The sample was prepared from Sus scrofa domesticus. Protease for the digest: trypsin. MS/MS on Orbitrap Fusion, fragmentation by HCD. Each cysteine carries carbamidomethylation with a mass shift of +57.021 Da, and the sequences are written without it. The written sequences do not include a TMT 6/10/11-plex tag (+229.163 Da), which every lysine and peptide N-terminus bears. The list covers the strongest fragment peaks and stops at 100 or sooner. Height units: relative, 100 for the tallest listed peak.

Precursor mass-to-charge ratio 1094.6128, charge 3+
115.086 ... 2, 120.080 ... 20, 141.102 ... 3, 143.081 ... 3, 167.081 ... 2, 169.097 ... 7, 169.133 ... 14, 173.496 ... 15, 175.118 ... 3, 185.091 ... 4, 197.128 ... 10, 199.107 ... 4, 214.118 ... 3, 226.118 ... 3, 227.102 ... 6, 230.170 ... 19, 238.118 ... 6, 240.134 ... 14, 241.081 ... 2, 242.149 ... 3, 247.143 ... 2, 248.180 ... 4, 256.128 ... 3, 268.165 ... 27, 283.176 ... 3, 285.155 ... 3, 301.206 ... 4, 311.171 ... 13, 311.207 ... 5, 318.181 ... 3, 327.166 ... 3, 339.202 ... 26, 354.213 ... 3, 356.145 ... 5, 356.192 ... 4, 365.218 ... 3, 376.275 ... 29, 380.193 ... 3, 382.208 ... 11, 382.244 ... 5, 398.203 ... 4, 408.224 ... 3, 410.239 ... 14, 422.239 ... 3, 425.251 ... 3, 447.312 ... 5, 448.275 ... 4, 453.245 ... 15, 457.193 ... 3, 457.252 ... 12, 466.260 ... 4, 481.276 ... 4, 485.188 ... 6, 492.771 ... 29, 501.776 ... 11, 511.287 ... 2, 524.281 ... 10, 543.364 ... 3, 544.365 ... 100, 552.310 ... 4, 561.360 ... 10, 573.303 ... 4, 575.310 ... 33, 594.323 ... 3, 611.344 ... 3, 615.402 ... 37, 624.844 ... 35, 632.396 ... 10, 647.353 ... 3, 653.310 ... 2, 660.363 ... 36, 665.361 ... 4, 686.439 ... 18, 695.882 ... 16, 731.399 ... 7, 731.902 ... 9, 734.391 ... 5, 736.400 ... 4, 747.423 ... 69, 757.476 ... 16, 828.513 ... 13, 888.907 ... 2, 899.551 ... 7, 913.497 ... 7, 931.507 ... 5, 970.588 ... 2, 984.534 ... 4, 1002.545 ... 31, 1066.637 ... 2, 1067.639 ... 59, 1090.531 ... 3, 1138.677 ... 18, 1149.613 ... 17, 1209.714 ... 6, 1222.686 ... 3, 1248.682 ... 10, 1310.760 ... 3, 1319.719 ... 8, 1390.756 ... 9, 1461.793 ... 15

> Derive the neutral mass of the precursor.
Result 3280.817 Da; calc: (m/z − 1.00728) × 3.

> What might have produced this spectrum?
AFLADPSAFVAAAPVAAATTAAPAAAAAAPAK
How sure: 0.99

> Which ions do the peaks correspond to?
AA-28 internal = 115.086, immonium F = 120.080, AP-28 internal = 141.102, AA internal = 143.081, PS-18 internal = 167.081, AP internal = 169.097, PV-28 internal = 169.133, PS internal = 185.091, PV internal = 197.128, AAA internal = 214.118, tag ion = 230.170, PSA-18 internal = 238.118, AAP internal = 240.134, VAA internal = 242.149, FV internal = 247.143, PSA internal = 256.128, APV internal = 268.165, AAAA internal = 285.155, b1 = 301.206, AAAP internal = 311.171, AFV internal = 318.181, AAPV internal = 339.202, y1 = 376.275, PAAAA internal = 382.208, PVAAA internal = 410.239, y2 = 447.312, b2 = 448.275, PAAAAA internal = 453.245, PVAAAT internal = 511.287, y3 = 544.365, b3 = 561.360, PSAFVA internal = 573.303, y4 = 615.402, b4 = 632.396, y5 = 686.439, b5 = 747.423, y6 = 757.476, y7 = 828.513, y8 = 899.551, b7-18 = 913.497, b7 = 931.507, y9 = 970.588, b8-18 = 984.534, b8 = 1002.545, y10 = 1067.639, y11 = 1138.677, b9 = 1149.613, y12 = 1209.714, b10 = 1248.682, y13 = 1310.760, b11 = 1319.719, b12 = 1390.756, b13 = 1461.793

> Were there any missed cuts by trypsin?
It has none.

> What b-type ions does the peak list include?
b1, b2, b3, b4, b5, b7, b8, b9, b10, b11, b12 and b13.